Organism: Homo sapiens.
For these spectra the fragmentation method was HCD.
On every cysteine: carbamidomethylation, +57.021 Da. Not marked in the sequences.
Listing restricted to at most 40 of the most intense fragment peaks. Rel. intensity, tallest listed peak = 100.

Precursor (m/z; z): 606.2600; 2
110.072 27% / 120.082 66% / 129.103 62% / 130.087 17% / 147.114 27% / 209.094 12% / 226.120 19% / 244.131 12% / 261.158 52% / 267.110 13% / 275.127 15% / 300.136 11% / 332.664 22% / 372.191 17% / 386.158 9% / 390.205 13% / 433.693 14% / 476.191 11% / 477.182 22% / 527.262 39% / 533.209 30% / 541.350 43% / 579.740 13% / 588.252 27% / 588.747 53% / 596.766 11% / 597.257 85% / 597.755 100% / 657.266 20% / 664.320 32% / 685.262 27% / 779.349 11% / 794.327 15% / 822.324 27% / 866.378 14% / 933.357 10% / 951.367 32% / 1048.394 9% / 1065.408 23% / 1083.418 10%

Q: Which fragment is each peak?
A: 147.114: y1, 261.158: y2, 390.205: y3, 527.262: y4, 664.320: y5, 332.664: y5++, 779.349: y6, 866.378: y7, 433.693: y7++, 685.262: b6, 822.324: b7, 951.367: b8, 476.191: b8++, 1065.408: b9, 533.209: b9++, 129.103: y1-H2O, 130.087: y1-NH3, 244.131: y2-NH3, 372.191: y3-H2O, 933.357: b8-H2O, 657.266: a6, 794.327: a7, 597.257: precursor-H2O++, 267.110: int(HE), 275.127: int(HH), 110.072: immonium H, 120.082: immonium F, 597.755: precursor-H2O++ iso1

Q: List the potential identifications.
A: [Gln->pyro-Glu]-QSFSDHHENK
Assignment confidence: 0.99